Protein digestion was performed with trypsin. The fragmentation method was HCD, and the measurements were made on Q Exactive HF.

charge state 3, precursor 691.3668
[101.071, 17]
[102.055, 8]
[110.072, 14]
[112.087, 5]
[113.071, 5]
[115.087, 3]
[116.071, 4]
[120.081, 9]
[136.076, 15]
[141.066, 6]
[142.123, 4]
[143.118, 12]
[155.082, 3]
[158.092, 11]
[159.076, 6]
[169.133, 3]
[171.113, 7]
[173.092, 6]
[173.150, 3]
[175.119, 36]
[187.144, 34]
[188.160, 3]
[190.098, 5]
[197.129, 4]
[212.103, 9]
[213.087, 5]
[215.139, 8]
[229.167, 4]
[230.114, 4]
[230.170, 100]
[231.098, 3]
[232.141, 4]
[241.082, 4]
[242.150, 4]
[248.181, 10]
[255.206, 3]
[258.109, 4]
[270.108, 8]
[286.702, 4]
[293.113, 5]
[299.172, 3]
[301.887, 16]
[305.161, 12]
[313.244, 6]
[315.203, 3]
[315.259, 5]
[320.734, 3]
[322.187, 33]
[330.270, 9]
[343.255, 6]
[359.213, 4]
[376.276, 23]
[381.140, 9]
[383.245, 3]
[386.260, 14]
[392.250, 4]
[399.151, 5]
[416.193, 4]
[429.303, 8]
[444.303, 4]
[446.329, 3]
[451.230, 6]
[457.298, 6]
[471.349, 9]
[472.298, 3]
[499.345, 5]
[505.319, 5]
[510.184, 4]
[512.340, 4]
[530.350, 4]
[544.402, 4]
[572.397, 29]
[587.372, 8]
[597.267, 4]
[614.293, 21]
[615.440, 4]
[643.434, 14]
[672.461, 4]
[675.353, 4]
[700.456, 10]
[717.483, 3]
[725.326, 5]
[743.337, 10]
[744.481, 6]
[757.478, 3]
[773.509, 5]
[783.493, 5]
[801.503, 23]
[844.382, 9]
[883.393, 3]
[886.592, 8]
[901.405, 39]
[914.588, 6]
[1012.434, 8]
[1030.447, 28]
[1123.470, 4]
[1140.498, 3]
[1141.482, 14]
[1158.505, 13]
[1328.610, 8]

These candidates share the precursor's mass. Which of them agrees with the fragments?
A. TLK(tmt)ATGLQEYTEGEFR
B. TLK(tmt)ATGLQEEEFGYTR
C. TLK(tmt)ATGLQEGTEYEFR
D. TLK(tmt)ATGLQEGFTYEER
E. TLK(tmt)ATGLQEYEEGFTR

C, that is, TLK(tmt)ATGLQEGTEYEFR. Matched fragment ions of the b and y series: 14 for A, 12 for B, 17 for C, 13 for D and 12 for E.

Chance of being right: 0.99
Fragment annotation: imm(Q) 101.071; imm(E) 102.055; imm(R-NH3) 112.087; imm(F) 120.081; imm(Y) 136.076; int. TG-H2O 141.066; int. GL-CO 143.118; int. AT-H2O 155.082; y1-NH3 158.092; int. TG 159.076; int. GL 171.113; int. AT 173.092; y1 175.119; a2 187.144; b2-H2O 197.129; int. ATG-H2O 212.103; int. TE-H2O 213.087; b2 215.139; int. ATG 230.114; tag ion 230.170; int. TE 231.098; int. LQ 242.150; int. QE 258.109; b3^2 286.702; int. EY 293.113; int. GLQ 299.172; y2-NH3 305.161; y2 322.187; b6-H2O^2 392.250; int. K(tmt)A 429.303; y3 451.230; int. LK(tmt) 471.349; int. K(tmt)AT-H2O 512.340; int. K(tmt)AT 530.350; a3 544.402; b3 572.397; int. K(tmt)ATG 587.372; y4-NH3 597.267; y4 614.293; a4 615.440; b4 643.434; y5-H2O 725.326; y5 743.337; b5 744.481; a6 773.509; b6-H2O 783.493; b6 801.503; y6 844.382; y7-H2O 883.393; a7 886.592; y7 901.405; b7 914.588; y8-H2O 1012.434; y8 1030.447; y9-H2O 1140.498; y9-NH3 1141.482; y9 1158.505; y11 1328.610